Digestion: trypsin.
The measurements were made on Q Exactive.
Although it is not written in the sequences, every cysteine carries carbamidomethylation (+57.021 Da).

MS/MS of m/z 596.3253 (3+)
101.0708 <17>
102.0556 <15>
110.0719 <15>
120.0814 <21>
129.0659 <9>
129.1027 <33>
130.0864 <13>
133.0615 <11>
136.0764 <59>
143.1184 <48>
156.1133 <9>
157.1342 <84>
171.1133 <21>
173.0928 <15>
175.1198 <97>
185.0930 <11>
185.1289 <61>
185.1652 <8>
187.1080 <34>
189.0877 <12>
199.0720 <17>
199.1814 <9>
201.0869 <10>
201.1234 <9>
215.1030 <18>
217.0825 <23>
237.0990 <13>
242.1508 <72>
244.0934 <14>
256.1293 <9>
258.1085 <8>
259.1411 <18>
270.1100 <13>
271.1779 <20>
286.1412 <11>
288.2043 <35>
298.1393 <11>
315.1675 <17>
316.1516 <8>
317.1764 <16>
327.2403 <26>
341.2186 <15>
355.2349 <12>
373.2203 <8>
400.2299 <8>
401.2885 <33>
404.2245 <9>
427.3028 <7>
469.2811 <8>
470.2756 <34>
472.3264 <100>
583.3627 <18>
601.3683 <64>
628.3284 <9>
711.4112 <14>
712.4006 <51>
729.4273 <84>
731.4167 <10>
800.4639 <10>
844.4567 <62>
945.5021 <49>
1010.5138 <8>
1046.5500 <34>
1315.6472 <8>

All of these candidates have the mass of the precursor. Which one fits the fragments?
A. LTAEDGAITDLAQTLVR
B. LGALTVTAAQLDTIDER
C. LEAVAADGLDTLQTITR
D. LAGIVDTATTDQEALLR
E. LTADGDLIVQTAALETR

Candidate D. The number of matched b and y ions is 1 for A, 4 for B, 1 for C, 13 for D and 1 for E.

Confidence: 99%
Marked peaks: 101.0708 imm Q | 102.0556 imm E | 129.0659 internal AG | 143.1184 internal GI-28 | 157.1342 a2 | 171.1133 internal GI | 173.0928 internal TA | 175.1198 y1 | 185.1289 b2 | 187.1080 internal VD-28 | 189.0877 internal DT-28 | 199.0720 internal DT-18 | 201.0869 internal EA | 215.1030 internal VD | 217.0825 internal DT | 242.1508 b3 | 244.0934 internal DQ | 258.1085 internal QE | 271.1779 y2-17 | 288.2043 y2 | 298.1393 internal VDT-18 | 316.1516 internal VDT | 327.2403 a4 | 341.2186 internal AGIV | 355.2349 b4 | 401.2885 y3 | 472.3264 y4 | 583.3627 y5-18 | 601.3683 y5 | 711.4112 y6-18 | 712.4006 y6-17 | 729.4273 y6 | 844.4567 y7 | 945.5021 y8 | 1046.5500 y9 | 1315.6472 b13